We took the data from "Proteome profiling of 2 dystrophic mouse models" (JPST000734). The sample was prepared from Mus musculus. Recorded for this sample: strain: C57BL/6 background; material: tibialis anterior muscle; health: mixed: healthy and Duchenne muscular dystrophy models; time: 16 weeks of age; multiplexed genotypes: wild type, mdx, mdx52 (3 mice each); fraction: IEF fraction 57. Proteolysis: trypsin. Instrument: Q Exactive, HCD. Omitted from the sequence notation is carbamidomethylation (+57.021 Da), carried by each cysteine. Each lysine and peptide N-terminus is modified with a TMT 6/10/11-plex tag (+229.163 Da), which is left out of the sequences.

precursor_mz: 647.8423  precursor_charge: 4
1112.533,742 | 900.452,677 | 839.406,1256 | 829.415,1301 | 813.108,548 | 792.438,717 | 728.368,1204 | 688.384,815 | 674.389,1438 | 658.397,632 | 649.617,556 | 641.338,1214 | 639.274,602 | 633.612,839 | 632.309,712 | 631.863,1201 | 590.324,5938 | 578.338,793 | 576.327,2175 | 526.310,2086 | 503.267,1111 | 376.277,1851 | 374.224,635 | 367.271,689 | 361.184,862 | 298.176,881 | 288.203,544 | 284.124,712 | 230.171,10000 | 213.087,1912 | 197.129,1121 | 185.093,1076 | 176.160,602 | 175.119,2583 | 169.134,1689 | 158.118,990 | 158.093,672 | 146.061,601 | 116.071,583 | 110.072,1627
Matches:
#1 GSEEW(+3.99)KPVTPDATSDTHLR (highly likely)
Elemental formula: C106[13C]8H180N28[15N]2O38 | Calculated mass: 2587.3284 Da | Bonds covered: 13 of 18 | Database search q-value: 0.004 | Taxon: Mus musculus | Precursor neutral mass: 2587.340 Da | Order not shown by the fragments: G1-S2, W5-K6, P7-V8, P10-D11, T16-H17
Fragment ions: cleaved tag = 230.171 | b6(2+) = 590.324 | y1 = 175.119 | y4 = 526.310 | immonium H = 110.072 | y7 = 829.415 | y5 = 641.338 | y6 = 728.368 | b3 = 503.267 | int PVT = 298.176 | b8(2+) = 688.384 | y10 = 1112.533 | int PDA = 284.124 | b4 = 632.309 | y8 = 900.452 | y1-17 = 158.093 | b2 = 374.224 | y2 = 288.203